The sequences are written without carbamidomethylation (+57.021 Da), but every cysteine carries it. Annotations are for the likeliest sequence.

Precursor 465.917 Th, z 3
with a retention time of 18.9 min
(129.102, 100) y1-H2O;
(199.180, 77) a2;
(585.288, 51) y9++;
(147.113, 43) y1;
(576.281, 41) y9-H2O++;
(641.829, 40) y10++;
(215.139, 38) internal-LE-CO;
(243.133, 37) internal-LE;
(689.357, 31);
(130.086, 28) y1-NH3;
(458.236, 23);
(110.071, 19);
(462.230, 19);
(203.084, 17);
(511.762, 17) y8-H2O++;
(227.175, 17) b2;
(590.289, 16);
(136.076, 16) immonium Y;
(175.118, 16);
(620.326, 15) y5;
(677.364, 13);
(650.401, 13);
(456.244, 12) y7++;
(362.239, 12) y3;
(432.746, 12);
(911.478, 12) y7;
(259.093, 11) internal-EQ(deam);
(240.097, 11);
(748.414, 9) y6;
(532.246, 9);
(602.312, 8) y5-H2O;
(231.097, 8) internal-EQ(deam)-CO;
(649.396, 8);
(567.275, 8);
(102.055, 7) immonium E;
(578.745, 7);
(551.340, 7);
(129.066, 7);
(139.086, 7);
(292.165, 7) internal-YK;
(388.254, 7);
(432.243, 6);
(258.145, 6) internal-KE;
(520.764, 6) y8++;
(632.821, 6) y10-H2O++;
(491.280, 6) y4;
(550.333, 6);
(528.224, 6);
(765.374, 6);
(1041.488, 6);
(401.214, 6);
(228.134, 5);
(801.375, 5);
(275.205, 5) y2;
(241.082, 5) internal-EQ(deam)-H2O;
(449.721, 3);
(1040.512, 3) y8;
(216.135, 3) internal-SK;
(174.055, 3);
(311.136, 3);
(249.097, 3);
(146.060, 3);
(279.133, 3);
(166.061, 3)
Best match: LLEQ(deam)YKEESKK
Confidence in the match: very high, 99%
Matched intensity: 67%
From protein: Heterogeneous nuclear ribonucleoprotein U (HNRNPU, Q00839)
Location: 665-675
Taxon: Homo sapiens
Observed mass: 1394.729 Da
Residues whose order the peaks leave open: none

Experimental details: The origin of the sample is Homo sapiens. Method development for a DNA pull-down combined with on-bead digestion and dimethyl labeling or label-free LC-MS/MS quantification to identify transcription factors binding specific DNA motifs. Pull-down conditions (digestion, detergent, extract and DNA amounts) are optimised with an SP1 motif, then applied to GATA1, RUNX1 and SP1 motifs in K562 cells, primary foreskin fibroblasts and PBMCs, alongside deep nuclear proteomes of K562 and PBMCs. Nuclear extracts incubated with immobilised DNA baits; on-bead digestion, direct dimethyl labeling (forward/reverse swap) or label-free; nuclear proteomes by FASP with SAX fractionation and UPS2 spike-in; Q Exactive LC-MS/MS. Recorded for this sample: method: label-free. Cleavage enzyme: trypsin. Fragmentation type: HCD.